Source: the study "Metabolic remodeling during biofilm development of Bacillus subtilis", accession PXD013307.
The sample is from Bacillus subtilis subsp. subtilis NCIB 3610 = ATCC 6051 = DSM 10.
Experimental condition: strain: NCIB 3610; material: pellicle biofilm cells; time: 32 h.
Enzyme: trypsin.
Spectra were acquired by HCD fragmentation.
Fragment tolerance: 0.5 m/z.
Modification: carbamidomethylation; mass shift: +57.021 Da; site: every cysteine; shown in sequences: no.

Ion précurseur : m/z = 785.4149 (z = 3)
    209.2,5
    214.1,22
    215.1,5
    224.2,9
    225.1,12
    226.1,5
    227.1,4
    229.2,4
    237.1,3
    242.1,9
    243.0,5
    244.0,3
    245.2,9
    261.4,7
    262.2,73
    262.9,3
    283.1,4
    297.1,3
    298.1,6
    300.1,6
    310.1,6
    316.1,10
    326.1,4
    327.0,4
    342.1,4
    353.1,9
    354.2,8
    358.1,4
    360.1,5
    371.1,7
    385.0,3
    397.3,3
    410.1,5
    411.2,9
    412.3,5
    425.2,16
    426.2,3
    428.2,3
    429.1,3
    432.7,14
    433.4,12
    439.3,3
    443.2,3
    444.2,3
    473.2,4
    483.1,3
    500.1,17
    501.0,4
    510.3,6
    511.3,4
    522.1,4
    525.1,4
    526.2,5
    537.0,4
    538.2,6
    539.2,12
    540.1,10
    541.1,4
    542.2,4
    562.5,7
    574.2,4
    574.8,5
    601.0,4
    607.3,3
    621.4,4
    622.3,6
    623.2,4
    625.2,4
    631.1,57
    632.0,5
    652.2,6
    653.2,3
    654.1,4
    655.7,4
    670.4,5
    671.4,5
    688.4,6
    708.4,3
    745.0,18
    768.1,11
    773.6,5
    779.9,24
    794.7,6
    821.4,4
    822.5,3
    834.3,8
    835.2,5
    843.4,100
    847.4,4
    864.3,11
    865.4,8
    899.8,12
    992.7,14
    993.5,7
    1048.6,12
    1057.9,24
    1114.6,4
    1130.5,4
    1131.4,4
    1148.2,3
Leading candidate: QLEGELPVLDLPADHARPPMR (0.99)
Modifications: none; Monoisotopic mass: 2353.2212 Da; Mass error: +0.7 ppm; Matched intensity: 38%; Backbone bonds with an ion: 9 of 20; Protein match: Plipastatin synthase subunit C (ppsC, P39847); Precursor neutral mass: 2353.223 Da
Peak annotations: 214.1 a2, 224.2 b2-H2O, 225.1 b2-NH3, 242.1 b2, 353.1 b3-H2O, 371.1 b3, 411.2 b4-NH3, 428.2 b4, 432.7 y7^2, 500.1 y4, 501.0 y4 isotope, 631.1 y11^2, 745.0 y13^2, 843.4 y15^2, 864.3 y7, 899.8 y16^2, 992.7 y18^2